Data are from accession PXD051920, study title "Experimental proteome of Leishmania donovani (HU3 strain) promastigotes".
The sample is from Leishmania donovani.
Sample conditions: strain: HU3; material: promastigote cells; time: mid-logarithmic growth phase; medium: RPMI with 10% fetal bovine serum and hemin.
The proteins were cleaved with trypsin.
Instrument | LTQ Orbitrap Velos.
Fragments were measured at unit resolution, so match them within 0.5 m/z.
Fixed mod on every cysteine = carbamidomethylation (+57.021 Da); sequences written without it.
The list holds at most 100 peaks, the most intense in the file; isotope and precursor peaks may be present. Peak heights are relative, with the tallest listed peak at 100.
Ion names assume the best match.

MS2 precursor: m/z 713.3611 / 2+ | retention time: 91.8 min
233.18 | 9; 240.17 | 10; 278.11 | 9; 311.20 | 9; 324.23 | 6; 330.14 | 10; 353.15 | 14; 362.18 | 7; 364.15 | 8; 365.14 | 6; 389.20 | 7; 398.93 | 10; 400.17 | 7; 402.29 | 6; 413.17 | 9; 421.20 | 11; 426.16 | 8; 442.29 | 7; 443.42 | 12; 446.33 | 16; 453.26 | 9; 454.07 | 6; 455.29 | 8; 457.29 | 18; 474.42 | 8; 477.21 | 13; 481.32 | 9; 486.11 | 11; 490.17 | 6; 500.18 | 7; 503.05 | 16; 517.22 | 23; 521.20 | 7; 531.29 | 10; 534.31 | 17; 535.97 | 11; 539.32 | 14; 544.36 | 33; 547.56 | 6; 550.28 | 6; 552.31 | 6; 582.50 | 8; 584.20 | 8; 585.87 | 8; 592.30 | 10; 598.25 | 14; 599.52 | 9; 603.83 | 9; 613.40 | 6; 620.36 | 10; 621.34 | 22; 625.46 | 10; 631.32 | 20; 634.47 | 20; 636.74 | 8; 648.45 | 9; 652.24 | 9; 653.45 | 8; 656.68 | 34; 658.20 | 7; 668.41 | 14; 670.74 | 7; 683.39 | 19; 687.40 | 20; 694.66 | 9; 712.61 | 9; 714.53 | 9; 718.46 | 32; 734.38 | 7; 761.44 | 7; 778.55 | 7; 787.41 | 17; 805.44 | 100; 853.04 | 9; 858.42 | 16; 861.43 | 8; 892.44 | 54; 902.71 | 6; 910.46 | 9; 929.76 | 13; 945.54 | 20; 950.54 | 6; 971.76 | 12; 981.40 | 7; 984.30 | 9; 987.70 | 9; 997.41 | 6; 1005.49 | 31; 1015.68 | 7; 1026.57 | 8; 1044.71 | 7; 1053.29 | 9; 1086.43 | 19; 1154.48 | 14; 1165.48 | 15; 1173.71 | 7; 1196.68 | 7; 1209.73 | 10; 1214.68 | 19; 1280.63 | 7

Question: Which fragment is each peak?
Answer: 233.18 a2; 421.20 b3; 457.29 y5; 534.31 b4; 544.36 y6; 613.40 y7-H2O; 621.34 b5; 631.32 y7; 718.46 y8; 787.41 y9-H2O; 805.44 y9; 892.44 y10; 1005.49 y11; 1165.48 y12

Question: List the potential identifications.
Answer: {"FLCLSSSSSPAAAK": "99%"}

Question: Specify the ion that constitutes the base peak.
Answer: It is y9 at m/z 805.44: the last 9 residues (SSSSPAAAK), charge 1+.

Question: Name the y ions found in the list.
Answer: y5, y6, y7, y8, y9, y10, y11 and y12.

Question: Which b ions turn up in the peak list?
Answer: b3, b4 and b5.